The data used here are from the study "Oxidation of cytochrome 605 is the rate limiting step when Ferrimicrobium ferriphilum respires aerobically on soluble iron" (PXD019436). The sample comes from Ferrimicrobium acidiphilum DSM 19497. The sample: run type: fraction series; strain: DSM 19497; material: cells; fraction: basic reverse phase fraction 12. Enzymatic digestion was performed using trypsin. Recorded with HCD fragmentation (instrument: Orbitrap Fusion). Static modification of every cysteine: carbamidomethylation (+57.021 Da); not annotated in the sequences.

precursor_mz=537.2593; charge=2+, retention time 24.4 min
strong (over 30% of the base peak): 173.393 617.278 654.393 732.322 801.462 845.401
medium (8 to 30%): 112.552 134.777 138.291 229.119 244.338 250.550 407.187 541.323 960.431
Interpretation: LDLDEDTPR
Confidence: 99%
Modified residues: none
Error: +0.4 ppm
Matched intensity: 34%
Backbone bonds with an ion: 3 of 8
Peptide ends: one end was not made by the enzyme
Order not shown by the fragments: D4-R9
Fragment matches:
ion	m/z
y(6)	732.32
y(7)	845.40
y(8)	960.43
b(2)	229.12